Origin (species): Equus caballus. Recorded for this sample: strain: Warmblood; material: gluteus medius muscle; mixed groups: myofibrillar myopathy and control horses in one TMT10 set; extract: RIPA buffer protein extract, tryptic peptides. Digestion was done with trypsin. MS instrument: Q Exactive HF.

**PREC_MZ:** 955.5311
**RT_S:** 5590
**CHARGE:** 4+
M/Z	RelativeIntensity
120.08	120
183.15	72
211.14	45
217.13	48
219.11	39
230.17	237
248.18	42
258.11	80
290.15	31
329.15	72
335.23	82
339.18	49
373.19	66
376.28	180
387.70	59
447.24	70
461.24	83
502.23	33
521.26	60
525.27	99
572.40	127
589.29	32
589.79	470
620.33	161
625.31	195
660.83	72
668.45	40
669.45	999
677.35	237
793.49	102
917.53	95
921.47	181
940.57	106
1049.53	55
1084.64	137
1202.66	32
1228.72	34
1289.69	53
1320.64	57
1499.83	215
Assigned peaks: 376.28 y1, 572.40 y3, 669.45 y4, 335.23 y4++, 1228.72 y9, 793.49 y10++, 1084.64 y16++, 521.26 b3, 620.33 b4, 677.35 b5, 921.47 b7, 1049.53 b8, 1320.64 b11, 183.15 int. LP-CO, 211.14 int. LP, 219.11 int. AF, 258.11 int. QE, 290.15 int. AAF, 329.15 int. QEA, 373.19 int. PFQ, 502.23 int. PFQE, 120.08 imm F, 230.17 cleaved tag
Possible identities:
1. [+229.1629]-GSM[+15.9949]VGPFQEAAFALPISGLDK[+229.1629]PVFTDPPVK[+229.1629] | strong
Error: +0.4 ppm
Intensity explained: 65%
Bond coverage: 12 of 29
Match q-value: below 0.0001
Protein match: Peptidyl-prolyl cis-trans isomerase (PIN4, A0A9L0SJK0)
Position in protein: 124-153